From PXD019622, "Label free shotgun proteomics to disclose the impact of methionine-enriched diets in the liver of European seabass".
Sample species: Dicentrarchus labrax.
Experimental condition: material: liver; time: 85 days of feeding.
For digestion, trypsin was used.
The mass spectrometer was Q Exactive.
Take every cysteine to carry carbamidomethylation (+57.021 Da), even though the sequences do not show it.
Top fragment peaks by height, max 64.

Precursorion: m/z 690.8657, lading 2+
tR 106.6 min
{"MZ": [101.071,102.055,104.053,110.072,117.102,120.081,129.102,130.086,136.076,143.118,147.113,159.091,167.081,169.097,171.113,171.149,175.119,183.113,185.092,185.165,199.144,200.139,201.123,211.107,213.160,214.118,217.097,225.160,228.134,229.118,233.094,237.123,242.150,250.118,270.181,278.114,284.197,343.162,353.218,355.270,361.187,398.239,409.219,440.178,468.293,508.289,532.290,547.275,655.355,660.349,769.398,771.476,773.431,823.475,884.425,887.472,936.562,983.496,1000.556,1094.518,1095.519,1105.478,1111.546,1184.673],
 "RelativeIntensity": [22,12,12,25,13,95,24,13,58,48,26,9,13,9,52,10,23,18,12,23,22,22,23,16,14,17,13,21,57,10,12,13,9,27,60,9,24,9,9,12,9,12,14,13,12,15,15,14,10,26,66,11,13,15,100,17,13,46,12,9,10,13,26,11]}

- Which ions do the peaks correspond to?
  101.07 -> imm Q; 120.08 -> imm F; 143.12 -> a(2); 171.11 -> b(2); 175.12 -> y(1); 185.17 -> internal LV-CO; 200.14 -> internal VQ-CO; 213.16 -> internal LV; 228.13 -> internal VQ; 270.18 -> b(3); 343.16 -> internal QVD; 361.19 -> internal GGFV; 398.24 -> b(4); 409.22 -> y(3); 508.29 -> y(4); 547.28 -> y(10)-H2O^2; 655.36 -> y(5); 769.40 -> y(7); 884.43 -> y(8); 983.50 -> y(9); 1094.52 -> y(10)-NH3; 1095.52 -> y(10)-NH3 M+1; 1111.55 -> y(10)

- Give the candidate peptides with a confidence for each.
  GLVQVDGGFVFSR
How sure: 99%

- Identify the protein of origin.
  Serine hydrolase like (A0A8C4EQC5), residues 203 to 215.

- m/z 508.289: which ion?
  m/z 508.289 is due to y(4), that is, the last 4 residues (VFSR), charge 1+.

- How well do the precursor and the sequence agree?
  With a calculated m/z of 690.8672, the error comes to -2.1 ppm.

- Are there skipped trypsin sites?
  Zero.